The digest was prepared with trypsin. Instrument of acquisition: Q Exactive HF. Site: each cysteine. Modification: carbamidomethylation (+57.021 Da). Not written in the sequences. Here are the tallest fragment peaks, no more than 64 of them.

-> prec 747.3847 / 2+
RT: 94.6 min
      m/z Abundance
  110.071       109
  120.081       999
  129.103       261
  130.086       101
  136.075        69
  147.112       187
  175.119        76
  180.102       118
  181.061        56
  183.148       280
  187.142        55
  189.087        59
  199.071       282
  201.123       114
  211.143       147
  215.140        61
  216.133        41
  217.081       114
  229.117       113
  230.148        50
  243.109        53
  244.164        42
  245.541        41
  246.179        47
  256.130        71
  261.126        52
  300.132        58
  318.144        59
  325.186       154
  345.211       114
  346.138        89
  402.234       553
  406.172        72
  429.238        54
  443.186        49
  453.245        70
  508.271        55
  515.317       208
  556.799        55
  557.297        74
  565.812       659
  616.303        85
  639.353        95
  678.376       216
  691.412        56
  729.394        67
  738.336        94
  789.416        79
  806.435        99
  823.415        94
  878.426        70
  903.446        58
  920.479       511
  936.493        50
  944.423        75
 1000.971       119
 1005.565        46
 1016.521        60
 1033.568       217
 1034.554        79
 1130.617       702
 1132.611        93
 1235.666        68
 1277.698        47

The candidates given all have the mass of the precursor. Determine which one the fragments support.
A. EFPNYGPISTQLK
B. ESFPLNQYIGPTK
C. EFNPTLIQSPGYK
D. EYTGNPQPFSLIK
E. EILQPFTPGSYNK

The answer is B, ESFPLNQYIGPTK. Looking at matched b and y ions, we get 2 for A, 13 for B, 1 for C, 1 for D and 1 for E.

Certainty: near certain
Labelled peaks:
120.081  imm. F
1130.617  y10
565.812  y10^2+
402.234  y4
920.479  y8
199.071  b2-H2O
183.148  internal PL-CO
129.103  y1-H2O
1033.568  y9
678.376  y6
515.317  y5
147.112  y1
325.186  internal PLN
211.143  internal PL
345.211  y3
217.081  b2
130.086  y1-NH3
806.435  y7
639.353  y11^2+
346.138  b3-H2O
616.303  internal PLNQY
789.416  y7-NH3
557.297  y10-NH3^2+
406.172  internal NQY
256.130  internal GPT
453.245  internal PLNQ
136.075  imm. Y
729.394  internal PLNQYI
189.087  a2
903.446  y8-NH3
243.109  internal NQ
230.148  y2-H2O
443.186  b4-H2O
1277.698  y11